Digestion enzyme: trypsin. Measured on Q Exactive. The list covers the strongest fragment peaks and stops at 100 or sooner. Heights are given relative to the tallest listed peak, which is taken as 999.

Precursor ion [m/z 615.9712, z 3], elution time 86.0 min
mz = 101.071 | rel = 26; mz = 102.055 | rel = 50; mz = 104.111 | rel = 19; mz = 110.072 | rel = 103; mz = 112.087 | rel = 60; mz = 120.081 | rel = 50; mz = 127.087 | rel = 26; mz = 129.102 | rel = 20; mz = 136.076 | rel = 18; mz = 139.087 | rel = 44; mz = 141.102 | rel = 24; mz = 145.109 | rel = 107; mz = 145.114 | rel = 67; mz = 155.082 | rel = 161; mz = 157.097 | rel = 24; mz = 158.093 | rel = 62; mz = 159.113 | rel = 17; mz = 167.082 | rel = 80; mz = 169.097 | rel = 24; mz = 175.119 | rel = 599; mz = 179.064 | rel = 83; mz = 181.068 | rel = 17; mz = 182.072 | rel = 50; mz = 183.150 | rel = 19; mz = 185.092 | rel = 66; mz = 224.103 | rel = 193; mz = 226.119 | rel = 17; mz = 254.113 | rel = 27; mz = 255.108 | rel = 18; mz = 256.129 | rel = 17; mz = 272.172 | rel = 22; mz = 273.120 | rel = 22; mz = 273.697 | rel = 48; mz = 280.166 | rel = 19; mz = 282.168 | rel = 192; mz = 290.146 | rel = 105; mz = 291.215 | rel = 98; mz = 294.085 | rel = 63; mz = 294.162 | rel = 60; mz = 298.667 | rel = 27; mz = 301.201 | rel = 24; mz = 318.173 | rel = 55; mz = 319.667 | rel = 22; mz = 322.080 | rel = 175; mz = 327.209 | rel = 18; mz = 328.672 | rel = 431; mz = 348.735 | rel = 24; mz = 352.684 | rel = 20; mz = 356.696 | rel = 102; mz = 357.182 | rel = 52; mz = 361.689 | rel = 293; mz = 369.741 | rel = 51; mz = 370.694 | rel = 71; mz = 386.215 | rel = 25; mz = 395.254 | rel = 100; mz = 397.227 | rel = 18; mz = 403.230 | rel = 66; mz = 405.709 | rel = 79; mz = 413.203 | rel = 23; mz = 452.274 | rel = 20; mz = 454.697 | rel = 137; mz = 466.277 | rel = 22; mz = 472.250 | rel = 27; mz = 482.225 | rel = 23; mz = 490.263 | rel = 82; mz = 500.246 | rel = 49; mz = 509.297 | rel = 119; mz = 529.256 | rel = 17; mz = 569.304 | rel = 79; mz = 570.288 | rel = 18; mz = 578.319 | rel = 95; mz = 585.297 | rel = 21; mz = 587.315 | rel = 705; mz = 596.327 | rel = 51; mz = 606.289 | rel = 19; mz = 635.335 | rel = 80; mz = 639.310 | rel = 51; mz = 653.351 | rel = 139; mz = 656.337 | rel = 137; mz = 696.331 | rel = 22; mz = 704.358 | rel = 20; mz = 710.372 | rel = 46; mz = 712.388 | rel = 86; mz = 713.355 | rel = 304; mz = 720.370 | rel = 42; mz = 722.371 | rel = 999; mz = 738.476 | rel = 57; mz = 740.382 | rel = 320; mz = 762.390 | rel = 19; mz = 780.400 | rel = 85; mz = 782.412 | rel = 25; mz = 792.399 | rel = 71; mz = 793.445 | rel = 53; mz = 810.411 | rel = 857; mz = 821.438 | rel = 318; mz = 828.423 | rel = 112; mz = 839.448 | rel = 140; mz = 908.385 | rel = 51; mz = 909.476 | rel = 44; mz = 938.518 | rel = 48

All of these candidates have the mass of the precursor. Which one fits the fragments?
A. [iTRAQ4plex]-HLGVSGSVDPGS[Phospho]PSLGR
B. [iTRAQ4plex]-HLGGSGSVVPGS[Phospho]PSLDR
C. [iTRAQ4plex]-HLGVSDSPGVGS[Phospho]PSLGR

The peptide is [iTRAQ4plex]-HLGGSGSVVPGS[Phospho]PSLDR (B).

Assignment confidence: 99%
Fragment matches: 722.371 -> b7-18, 810.411 -> y8-98, 587.315 -> y5, 175.119 -> y1, 328.672 -> y6-98^2, 740.382 -> b7, 821.438 -> b8-18, 713.355 -> y7-98, 361.689 -> b7-18^2, 282.168 -> b1, 322.080 -> int(PGS[Phospho]), 155.082 -> int(PG), 839.448 -> b8, 653.351 -> b6, 454.697 -> y8^2, 656.337 -> y6-98, 509.297 -> b4, 145.109 -> whole tag, 290.146 -> y2, 110.072 -> immonium H, 395.254 -> b2, 578.319 -> b5-18, 712.388 -> a7, 490.263 -> y4, 635.335 -> b6-18, 167.082 -> int(PS-18), 569.304 -> y5-18, 405.709 -> y8-98^2, 370.694 -> b7^2, 403.230 -> y3, 185.092 -> int(PS), 158.093 -> y1-17, 294.162 -> y5^2, 112.087 -> immonium R-17, 318.173 -> b6-18^2, 357.182 -> y7-98^2, 596.327 -> b5, 908.385 -> y8, 938.518 -> b9, 909.476 -> y9-98, 472.250 -> y4-18, 298.667 -> b5^2, 127.087 -> int(PG-28), 157.097 -> int(PS-28), 413.203 -> int(PSLD), 273.120 -> y2-17, 452.274 -> b3, 570.288 -> y5-17